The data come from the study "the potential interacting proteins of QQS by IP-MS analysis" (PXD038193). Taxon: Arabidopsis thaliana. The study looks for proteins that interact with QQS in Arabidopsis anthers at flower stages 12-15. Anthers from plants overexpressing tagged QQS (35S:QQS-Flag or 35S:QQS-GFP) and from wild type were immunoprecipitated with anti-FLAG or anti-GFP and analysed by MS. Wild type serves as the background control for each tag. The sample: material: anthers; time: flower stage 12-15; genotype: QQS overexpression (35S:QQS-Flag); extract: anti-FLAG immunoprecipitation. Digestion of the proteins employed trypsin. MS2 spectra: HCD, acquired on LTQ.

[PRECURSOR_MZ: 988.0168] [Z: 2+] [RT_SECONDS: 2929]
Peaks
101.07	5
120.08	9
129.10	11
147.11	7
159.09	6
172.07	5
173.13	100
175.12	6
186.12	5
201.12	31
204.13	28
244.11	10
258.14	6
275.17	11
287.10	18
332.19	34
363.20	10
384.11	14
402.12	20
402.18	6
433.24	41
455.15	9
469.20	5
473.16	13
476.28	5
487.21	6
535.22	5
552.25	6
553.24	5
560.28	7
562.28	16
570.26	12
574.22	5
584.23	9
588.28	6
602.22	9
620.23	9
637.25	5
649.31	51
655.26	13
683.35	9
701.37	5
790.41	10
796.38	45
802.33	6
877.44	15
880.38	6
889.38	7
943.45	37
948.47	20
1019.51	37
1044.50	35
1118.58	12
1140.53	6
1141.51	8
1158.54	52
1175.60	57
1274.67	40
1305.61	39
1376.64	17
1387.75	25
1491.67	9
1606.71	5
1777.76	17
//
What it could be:
  GWGTSVIVGVAASGQEISTR - 99%
Modified residues: none | Chemical formula: C85H139N25O29 | Mass error: +1.0 ppm | Matched intensity: 28% | Cleavages seen: 13 of 19 | Precursor neutral mass: 1974.019 Da | Residues the ladder does not order: G1-W2, G3-T4, S5-V6, G14-E16, S18-T19
Marked peaks: {"immonium Q": 101.07, "immonium W": 159.09, "y1": 175.12, "b2": 244.11, "y3": 363.20, "b4": 402.18, "y4": 476.28, "a6": 560.28, "b6-H2O": 570.26, "b6": 588.28, "b7-H2O": 683.35, "b7": 701.37, "y7": 790.41, "y8": 877.44, "y9": 948.47, "y10": 1019.51, "y11": 1118.58, "y12": 1175.60, "y13": 1274.67, "y14": 1387.75}